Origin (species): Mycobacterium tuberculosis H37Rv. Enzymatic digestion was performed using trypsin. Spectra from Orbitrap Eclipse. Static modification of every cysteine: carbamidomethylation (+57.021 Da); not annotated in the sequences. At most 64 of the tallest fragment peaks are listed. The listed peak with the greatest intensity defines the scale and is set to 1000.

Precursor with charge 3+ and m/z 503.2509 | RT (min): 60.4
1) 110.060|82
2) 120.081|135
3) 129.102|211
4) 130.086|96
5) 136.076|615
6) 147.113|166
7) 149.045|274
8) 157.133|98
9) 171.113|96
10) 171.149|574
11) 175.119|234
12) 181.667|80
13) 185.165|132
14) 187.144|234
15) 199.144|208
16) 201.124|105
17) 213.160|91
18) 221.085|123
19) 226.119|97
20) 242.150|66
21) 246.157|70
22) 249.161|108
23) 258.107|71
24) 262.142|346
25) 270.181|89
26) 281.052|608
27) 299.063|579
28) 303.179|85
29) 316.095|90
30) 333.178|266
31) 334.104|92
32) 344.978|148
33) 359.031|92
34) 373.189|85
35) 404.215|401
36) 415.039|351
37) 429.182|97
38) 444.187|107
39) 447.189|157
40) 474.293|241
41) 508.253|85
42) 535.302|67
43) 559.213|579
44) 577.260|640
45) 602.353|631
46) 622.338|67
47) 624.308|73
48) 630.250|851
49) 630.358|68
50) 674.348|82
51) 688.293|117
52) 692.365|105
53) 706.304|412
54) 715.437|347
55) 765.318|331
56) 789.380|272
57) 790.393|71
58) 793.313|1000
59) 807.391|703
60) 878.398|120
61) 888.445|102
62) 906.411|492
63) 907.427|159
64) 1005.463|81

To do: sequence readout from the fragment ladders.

From precursor m/z 503.2509 and charge 3+, the neutral mass comes to 1506.731 Da.

y series, read from the C-terminus, starting from water plus a proton (19.018):
y1 147.113: +128.095 = K
y2 262.142: +115.029 = D
y3 333.178: +71.036 = A
y4 404.215: +71.037 = A
y6 602.353: +198.138 = a mass that would fit V + V
y7 715.437: +113.084 = L/I
The whole peptide (MH+) lies 792.30 above the last y ion, matching a stretch that the mass alone does not identify

b ions in order from the N-terminus, measured from a proton (1.007):
b? 444.187: +443.180 = a stretch that the mass alone does not identify
b? 559.213: +115.026 = D
b? 630.250: +71.037 = A
b? 793.313: +163.063 = Y
b? 1005.463: +212.150 = a gap consistent with L/I + V

Given the precursor mass, the b ion at 1005.463 and the y ion at 602.353 break bonds that are 99.07 apart: V
Given the precursor mass, the b ion at 1005.463 and the y ion at 404.215 break bonds that are 99.07 apart: V

So far the sequence reads <443.180>DAYLVVAADK, with masses in place of the unread parts. Each L may be isoleucine.

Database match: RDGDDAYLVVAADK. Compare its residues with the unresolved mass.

The gap of 443.180 is RDGD, calculated 443.176.
Calculated mass 1506.731 Da; observed 1506.731 Da.

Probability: 99%
Assigned peaks:
y(1)-H2O: 129.102
y(1)-NH3: 130.086
imm Y: 136.076
y(1): 147.113
int. VAA: 242.150
int. AAD: 258.107
y(2): 262.142
int. VVA: 270.181
y(3): 333.178
y(4): 404.215
b(4): 444.187
b(5): 559.213
y(6): 602.353
b(6): 630.250
y(7): 715.437
a(7): 765.318
b(7): 793.313
b(9): 1005.463